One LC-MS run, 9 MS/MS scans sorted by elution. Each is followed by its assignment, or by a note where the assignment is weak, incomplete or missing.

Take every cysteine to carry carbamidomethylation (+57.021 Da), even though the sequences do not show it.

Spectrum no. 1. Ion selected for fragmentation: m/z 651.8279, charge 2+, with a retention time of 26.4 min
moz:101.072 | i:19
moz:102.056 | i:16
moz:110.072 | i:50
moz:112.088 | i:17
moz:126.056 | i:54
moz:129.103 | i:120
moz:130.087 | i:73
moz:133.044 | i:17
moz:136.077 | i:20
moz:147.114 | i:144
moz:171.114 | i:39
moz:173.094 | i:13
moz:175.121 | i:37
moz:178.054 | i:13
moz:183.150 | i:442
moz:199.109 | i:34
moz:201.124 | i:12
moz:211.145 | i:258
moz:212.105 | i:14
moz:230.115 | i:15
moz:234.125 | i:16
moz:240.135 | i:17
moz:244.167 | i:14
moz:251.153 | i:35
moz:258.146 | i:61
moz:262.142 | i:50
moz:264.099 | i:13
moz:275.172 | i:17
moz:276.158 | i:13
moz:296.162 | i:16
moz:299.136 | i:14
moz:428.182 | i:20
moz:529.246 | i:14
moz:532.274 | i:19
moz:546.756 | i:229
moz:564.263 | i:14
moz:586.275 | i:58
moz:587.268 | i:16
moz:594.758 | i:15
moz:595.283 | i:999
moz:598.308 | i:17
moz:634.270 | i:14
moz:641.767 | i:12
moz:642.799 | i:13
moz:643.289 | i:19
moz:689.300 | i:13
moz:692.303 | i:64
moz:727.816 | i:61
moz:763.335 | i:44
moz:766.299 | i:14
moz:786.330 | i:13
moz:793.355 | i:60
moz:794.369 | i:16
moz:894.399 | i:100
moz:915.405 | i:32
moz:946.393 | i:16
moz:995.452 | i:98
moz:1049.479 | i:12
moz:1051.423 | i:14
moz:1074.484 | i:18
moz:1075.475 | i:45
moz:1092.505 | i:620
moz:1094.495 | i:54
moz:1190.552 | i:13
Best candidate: LPPTTTCQQ(deam)QK
Est. probability: 35%
Next best: LPPTTTCQQQ(deam)K (30%); LPPTTTCQ(deam)QQK (30%)
The doubt is over which residue is modified.
Interpreted peaks (top candidate): 101.07 = Q immonium, 129.10 = y1-H2O, 130.09 = y1-NH3, 133.04 = C(cam) immonium, 147.11 = y1, 171.11 = internal PT-CO, 183.15 = a2, 199.11 = internal PT, 211.15 = b2, 258.15 = y2-NH3, 275.17 = y2, 296.16 = internal PPT, 532.27 = y4, 546.76 = y9 2+, 586.28 = y10-H2O 2+, 595.28 = y10 2+, 689.30 = internal PTTTCQ, 692.30 = y5, 793.36 = y6, 894.40 = y7, 995.45 = y8, 1074.48 = y9-H2O, 1075.48 = y9-NH3, 1092.51 = y9

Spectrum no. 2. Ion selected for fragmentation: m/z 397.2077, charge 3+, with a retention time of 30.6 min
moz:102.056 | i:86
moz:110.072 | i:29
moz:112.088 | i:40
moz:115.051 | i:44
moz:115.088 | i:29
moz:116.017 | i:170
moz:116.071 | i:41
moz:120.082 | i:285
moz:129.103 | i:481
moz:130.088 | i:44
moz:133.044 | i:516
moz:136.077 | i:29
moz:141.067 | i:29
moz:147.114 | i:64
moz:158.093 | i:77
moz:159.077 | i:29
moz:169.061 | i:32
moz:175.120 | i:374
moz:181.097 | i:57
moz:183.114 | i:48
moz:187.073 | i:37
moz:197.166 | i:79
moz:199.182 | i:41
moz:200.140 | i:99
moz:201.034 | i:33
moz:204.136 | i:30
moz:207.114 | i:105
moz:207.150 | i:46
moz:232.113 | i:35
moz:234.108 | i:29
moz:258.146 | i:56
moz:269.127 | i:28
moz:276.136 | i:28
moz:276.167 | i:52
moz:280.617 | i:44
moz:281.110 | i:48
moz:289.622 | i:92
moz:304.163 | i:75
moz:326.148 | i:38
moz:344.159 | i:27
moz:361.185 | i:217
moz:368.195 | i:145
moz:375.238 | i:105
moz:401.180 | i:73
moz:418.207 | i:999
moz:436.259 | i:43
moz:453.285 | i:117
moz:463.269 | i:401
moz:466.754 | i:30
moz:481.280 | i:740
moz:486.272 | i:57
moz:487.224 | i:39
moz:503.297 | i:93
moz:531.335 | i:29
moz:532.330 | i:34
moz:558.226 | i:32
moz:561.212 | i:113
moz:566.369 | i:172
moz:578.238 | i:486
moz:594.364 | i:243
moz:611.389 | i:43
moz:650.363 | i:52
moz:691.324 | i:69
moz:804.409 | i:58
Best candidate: EGAKLLCGGER
Est. probability: 99%
Interpreted peaks: 102.06 = a1, 112.09 = R-NH3 immonium, 115.05 = internal GG, 133.04 = C(cam) immonium, 158.09 = y1-NH3, 159.08 = a2, 169.06 = b2-H2O, 175.12 = y1, 181.10 = y3 2+, 187.07 = b2, 200.14 = internal AK, 280.62 = y5-H2O 2+, 281.11 = y5-NH3 2+, 289.62 = y5 2+, 304.16 = y2, 344.16 = y3-NH3, 361.19 = y3, 368.20 = b4-H2O, 401.18 = y4-NH3, 418.21 = y4, 466.75 = y8 2+, 481.28 = b5-H2O, 561.21 = y5-NH3, 578.24 = y5, 594.36 = b6-H2O, 691.32 = y6, 804.41 = y7

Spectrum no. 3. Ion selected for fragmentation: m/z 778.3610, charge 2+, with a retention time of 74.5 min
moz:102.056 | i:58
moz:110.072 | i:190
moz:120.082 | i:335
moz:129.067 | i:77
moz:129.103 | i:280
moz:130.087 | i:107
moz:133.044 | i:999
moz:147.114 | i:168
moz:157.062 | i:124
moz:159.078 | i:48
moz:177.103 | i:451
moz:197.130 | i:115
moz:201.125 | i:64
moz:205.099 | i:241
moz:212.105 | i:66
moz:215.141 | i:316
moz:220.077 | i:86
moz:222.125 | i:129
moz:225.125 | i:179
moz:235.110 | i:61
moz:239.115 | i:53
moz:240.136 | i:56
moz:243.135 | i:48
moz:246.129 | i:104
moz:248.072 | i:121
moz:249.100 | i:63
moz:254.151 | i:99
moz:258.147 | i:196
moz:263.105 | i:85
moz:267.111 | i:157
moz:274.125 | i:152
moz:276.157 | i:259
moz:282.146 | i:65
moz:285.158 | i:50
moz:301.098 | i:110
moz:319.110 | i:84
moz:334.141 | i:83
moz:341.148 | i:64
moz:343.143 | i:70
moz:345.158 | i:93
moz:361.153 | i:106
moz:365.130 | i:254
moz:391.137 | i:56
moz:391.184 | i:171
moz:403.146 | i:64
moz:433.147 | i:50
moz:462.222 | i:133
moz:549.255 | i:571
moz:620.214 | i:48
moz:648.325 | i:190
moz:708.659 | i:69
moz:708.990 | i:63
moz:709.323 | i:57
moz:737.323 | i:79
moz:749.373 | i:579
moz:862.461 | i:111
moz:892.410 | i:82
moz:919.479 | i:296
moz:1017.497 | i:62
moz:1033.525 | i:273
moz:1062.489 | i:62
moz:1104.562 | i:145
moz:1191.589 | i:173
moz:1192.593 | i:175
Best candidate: GFCSANGITVSADQ(deam)K
Est. probability: 99%
Interpreted peaks: 120.08 = F immonium, 129.10 = y1-H2O, 130.09 = y1-NH3, 133.04 = C(cam) immonium, 147.11 = y1, 159.08 = internal SA, 177.10 = a2, 197.13 = internal IT-H2O, 201.13 = internal TV, 205.10 = b2, 215.14 = internal IT, 220.08 = internal CS-CO, 248.07 = internal CS, 258.15 = y2-H2O, 276.16 = y2, 285.16 = internal NGI, 301.10 = internal CSA-H2O, 319.11 = internal CSA, 365.13 = b3, 391.18 = y3, 403.15 = internal SADQ(deam), 462.22 = y4, 549.26 = y5, 620.21 = b6-NH3, 648.33 = y6, 749.37 = y7, 862.46 = y8, 919.48 = y9, 1033.53 = y10, 1104.56 = y11, 1191.59 = y12, 1192.59 = y12 13C

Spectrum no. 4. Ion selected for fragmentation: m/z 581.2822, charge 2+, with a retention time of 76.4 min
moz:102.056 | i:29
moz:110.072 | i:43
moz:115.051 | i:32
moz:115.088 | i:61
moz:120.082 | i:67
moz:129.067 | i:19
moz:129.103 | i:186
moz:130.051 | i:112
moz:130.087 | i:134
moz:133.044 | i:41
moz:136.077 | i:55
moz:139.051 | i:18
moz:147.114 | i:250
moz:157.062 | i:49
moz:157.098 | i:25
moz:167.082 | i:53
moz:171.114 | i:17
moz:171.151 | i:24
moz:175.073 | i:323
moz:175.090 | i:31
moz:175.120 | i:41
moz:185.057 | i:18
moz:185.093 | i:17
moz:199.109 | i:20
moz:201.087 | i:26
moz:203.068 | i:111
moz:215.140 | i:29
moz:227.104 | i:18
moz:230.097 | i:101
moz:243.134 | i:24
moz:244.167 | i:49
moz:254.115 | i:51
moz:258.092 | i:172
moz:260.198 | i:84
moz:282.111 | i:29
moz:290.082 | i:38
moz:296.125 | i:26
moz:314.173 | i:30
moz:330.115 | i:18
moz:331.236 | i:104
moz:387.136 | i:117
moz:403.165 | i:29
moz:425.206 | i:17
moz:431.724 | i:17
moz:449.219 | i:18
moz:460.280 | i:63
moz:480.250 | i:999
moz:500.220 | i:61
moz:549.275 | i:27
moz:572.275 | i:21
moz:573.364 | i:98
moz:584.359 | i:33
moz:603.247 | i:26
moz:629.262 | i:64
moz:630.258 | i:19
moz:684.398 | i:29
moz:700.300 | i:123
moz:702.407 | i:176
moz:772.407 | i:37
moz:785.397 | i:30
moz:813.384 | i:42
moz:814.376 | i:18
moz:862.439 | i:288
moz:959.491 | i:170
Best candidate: DSPCQ(deam)LEALK
Est. probability: 99%
Interpreted peaks: 102.06 = E immonium, 129.10 = y1-H2O, 130.09 = y1-NH3, 133.04 = C(cam) immonium, 147.11 = y1, 157.10 = internal SP-CO, 167.08 = internal SP-H2O, 175.07 = a2, 185.06 = b2-H2O, 185.09 = internal SP, 201.09 = internal EA, 203.07 = b2, 215.14 = internal Q(deam)L-CO, 230.10 = internal PC-CO, 243.13 = internal Q(deam)L, 258.09 = internal PC, 260.20 = y2, 282.11 = b3-H2O, 290.08 = internal CQ(deam), 314.17 = internal LEA, 331.24 = y3, 387.14 = internal PCQ(deam), 403.17 = internal CQ(deam)L, 431.72 = y7 2+, 460.28 = y4, 480.25 = y8 2+, 500.22 = internal PCQ(deam)L, 572.28 = precursor-H2O 2+, 573.36 = y5, 629.26 = internal PCQ(deam)LE, 684.40 = y6-H2O, 700.30 = internal PCQ(deam)LEA, 702.41 = y6, 862.44 = y7, 959.49 = y8

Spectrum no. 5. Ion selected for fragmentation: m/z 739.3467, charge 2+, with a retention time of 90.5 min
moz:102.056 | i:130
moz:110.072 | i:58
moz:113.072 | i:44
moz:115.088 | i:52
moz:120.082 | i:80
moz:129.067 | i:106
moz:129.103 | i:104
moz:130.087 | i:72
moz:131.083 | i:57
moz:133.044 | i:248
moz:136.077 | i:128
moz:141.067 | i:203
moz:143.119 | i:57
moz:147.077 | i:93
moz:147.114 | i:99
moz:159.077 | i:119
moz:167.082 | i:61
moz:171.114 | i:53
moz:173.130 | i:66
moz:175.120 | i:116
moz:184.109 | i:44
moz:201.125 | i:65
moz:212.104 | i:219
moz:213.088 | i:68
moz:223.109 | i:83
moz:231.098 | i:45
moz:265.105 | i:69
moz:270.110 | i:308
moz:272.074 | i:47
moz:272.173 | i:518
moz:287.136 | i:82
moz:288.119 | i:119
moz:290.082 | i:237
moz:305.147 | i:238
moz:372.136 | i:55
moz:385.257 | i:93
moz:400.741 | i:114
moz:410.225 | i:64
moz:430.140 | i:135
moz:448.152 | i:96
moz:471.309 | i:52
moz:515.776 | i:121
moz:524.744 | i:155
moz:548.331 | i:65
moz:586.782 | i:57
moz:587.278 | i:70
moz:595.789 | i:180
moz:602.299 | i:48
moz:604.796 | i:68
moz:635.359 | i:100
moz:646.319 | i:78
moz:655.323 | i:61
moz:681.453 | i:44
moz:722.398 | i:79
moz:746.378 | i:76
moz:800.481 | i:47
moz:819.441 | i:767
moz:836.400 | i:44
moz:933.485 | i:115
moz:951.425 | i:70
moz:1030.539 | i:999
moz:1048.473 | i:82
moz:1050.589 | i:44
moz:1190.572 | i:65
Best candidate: GTQ(deam)CPNPSSYIPR
Est. probability: 99%
Interpreted peaks: 131.08 = a2, 133.04 = C(cam) immonium, 136.08 = Y immonium, 141.07 = b2-H2O, 159.08 = b2, 175.12 = y1, 184.11 = internal PN-CO, 212.10 = internal PN, 213.09 = internal TQ(deam)-H2O, 231.10 = internal TQ(deam), 270.11 = b3-H2O, 272.17 = y2, 288.12 = b3, 290.08 = internal Q(deam)C, 372.14 = internal CPN, 385.26 = y3, 410.23 = y7 2+, 430.14 = b4-H2O, 448.15 = b4, 515.78 = y9 2+, 586.78 = y10-H2O 2+, 587.28 = y10-NH3 2+, 595.79 = y10 2+, 635.36 = y5, 819.44 = y7, 933.49 = y8, 1030.54 = y9, 1190.57 = y10

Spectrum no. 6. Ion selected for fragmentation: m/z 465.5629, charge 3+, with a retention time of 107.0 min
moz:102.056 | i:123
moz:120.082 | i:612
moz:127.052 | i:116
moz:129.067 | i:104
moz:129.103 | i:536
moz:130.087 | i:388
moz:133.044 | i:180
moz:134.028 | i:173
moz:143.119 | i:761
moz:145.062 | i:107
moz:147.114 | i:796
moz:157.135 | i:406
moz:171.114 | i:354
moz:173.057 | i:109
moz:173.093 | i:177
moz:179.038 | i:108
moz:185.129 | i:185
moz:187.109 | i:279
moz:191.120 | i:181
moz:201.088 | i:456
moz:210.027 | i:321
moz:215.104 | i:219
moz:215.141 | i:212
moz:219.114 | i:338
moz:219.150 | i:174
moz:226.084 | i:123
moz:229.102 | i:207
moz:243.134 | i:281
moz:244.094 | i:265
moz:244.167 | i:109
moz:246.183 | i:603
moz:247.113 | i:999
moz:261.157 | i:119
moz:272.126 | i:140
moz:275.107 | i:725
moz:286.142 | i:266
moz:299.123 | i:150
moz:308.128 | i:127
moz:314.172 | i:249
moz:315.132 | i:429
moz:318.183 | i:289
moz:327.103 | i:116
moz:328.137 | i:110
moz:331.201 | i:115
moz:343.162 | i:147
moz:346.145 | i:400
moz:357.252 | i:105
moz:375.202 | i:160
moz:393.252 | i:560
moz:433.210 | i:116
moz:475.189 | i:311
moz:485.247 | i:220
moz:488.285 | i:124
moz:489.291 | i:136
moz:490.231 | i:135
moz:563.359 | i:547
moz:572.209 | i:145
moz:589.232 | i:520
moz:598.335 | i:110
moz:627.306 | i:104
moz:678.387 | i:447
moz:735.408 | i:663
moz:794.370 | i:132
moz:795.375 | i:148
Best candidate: CLAEN(deam)AGDVAFVK
Est. probability: 99%
Interpreted peaks: 102.06 = E immonium, 120.08 = F immonium, 129.10 = y1-H2O, 130.09 = y1-NH3, 133.04 = a1, 147.11 = y1, 244.09 = internal N(deam)AG, 246.18 = y2, 272.13 = internal GDV, 286.14 = internal DVA, 314.17 = internal LAE, 318.18 = internal VAF, 343.16 = internal AGDV, 393.25 = y3, 433.21 = internal DVAF, 563.36 = y5, 572.21 = b5-NH3, 589.23 = b5, 678.39 = y6, 735.41 = y7

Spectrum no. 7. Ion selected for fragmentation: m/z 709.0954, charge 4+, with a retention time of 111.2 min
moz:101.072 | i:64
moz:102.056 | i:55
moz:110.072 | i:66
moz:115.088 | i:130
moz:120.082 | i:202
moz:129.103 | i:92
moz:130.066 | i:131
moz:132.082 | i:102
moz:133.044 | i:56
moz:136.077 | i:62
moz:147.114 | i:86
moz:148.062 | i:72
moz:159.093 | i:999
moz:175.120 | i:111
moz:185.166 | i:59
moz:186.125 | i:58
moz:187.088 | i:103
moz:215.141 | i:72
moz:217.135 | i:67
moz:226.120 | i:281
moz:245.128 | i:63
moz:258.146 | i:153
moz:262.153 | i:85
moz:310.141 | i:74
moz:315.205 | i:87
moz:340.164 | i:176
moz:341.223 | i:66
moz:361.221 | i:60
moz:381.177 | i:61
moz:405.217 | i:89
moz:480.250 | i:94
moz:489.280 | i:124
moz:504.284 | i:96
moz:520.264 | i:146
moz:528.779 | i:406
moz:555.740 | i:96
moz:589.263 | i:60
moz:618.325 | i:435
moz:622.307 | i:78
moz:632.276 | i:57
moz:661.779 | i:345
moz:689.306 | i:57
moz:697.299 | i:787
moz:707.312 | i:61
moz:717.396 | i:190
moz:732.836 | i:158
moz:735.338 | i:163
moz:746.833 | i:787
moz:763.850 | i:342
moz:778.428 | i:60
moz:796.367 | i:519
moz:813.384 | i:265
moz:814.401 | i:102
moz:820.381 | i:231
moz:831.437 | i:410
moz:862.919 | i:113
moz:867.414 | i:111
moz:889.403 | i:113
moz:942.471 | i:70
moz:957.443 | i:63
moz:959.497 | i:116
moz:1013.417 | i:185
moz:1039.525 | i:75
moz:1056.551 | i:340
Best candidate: DESVHRCEPPDAVVWPQNVEQVSR
Est. probability: 99%
Interpreted peaks: 101.07 = Q immonium, 102.06 = E immonium, 110.07 = H immonium, 133.04 = C(cam) immonium, 159.09 = W immonium, 175.12 = y1, 226.12 = internal PQ, 245.13 = y2-NH3, 262.15 = y2, 310.14 = internal PPD, 340.16 = internal PQN, 361.22 = y3, 381.18 = internal PPDA, 480.25 = y8 2+, 489.28 = y4, 520.26 = y9-NH3 2+, 528.78 = y9 2+, 555.74 = b9 2+, 618.33 = y5, 661.78 = b11 2+, 697.30 = b12 2+, 707.31 = b6-NH3, 717.40 = y6, 746.83 = b13 2+, 796.37 = b14 2+, 831.44 = y7, 889.40 = b15 2+, 942.47 = y8-NH3, 959.50 = y8, 1013.42 = b8, 1039.53 = y9-NH3, 1056.55 = y9

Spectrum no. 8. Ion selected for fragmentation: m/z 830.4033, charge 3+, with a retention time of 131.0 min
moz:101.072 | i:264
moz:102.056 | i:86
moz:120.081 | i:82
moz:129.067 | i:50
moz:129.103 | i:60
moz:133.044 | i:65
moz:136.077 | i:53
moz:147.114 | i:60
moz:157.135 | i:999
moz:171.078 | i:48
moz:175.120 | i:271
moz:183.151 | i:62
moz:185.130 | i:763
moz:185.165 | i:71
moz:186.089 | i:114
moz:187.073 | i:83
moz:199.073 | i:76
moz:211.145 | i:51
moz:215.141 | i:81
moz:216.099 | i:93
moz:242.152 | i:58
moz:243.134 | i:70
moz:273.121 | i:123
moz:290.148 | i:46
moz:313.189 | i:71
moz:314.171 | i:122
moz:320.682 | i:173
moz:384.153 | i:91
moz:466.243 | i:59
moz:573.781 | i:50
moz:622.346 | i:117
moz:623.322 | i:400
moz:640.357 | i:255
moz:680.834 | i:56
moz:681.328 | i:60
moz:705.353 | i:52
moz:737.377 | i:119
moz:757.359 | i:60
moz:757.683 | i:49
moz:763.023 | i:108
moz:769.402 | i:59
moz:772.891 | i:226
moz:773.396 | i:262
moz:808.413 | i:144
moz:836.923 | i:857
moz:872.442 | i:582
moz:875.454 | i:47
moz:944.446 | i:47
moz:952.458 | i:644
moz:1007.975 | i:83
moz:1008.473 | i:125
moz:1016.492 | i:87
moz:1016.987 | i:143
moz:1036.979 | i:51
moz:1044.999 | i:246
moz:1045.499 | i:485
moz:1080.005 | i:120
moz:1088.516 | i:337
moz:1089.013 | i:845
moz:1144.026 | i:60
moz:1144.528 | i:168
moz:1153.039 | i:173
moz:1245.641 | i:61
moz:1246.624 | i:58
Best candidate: ALQ(deam)SGQCAGAALDVFTEEPPRDR
Est. probability: 60%
Next best: ALQSGQ(deam)CAGAALDVFTEEPPRDR (40%)
The doubt is over which residue is modified.
Interpreted peaks (top candidate): 101.07 = Q immonium, 102.06 = E immonium, 120.08 = F immonium, 129.07 = internal AG, 133.04 = C(cam) immonium, 157.14 = a2, 175.12 = y1, 185.13 = b2, 186.09 = internal GQ, 215.14 = internal LQ(deam)-CO, 243.13 = internal LQ(deam), 273.12 = y2-NH3, 290.15 = y2, 313.19 = internal GAAL, 314.17 = b3, 320.68 = y5 2+, 466.24 = internal PPRD, 573.78 = y9 2+, 622.35 = y5-H2O, 623.32 = y10 2+, 640.36 = y5, 680.83 = y11 2+, 737.38 = y12 2+, 769.40 = y6, 772.89 = y13 2+, 773.40 = y13 2+ 13C, 808.41 = y14 2+, 836.92 = y15 2+, 872.44 = y16 2+, 952.46 = y17 2+, 1007.98 = y18-NH3 2+, 1008.47 = y18-NH3 2+ 13C, 1016.49 = y18 2+, 1016.99 = y18 2+ 13C, 1045.00 = y19 2+, 1045.50 = y19 2+ 13C, 1080.01 = y20-NH3 2+, 1088.52 = y20 2+, 1089.01 = y20 2+ 13C, 1144.03 = y21-H2O 2+, 1144.53 = y21-NH3 2+, 1153.04 = y21 2+, 1245.64 = y10

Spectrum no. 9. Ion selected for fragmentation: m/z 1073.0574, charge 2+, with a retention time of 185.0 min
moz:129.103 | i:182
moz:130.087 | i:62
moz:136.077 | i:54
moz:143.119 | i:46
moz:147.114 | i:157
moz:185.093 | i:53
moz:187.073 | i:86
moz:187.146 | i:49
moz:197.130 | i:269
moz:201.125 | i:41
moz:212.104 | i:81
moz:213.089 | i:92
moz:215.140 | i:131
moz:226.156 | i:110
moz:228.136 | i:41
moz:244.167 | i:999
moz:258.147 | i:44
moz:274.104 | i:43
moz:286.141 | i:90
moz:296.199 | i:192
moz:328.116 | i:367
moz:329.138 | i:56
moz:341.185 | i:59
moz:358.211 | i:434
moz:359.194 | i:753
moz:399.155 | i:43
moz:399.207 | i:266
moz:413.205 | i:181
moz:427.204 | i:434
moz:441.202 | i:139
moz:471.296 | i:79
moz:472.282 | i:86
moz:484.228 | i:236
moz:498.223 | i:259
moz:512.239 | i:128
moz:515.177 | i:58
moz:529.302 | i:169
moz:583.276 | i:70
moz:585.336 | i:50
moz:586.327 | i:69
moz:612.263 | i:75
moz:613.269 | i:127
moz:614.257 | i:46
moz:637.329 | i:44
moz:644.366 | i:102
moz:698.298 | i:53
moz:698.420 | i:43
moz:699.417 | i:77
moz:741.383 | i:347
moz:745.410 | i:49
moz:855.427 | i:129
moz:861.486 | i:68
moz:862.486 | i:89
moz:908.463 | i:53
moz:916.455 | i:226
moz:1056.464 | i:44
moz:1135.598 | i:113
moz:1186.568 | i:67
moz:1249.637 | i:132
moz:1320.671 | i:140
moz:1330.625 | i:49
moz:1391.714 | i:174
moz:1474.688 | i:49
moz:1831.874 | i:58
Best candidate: LTVPDDIAANCIYLN(deam)IPNK
Est. probability: 45%
Next best: LTVPDDIAANCIYLNIPN(deam)K (35%); LTVPDDIAAN(deam)CIYLNIPNK (15%)
The doubt is over which residue is modified.
Interpreted peaks (top candidate): 129.10 = y1-H2O, 130.09 = y1-NH3, 136.08 = Y immonium, 147.11 = y1, 187.15 = a2, 197.13 = b2-H2O, 215.14 = b2, 296.20 = b3-H2O, 328.12 = internal PDD, 341.19 = y3-NH3, 358.21 = y3, 413.21 = internal TVPD, 441.20 = internal PDDI, 471.30 = y4, 512.24 = internal PDDIA, 583.28 = internal PDDIAA, 586.33 = y5, 699.42 = y6, 862.49 = y7, 916.46 = y16 2+, 1135.60 = y9, 1249.64 = y10, 1320.67 = y11, 1391.71 = y12

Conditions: The specimen is from Homo sapiens. The sample: method: Q Exactive, LC-MS/MS. The protease used was trypsin. Ions fragmented via HCD.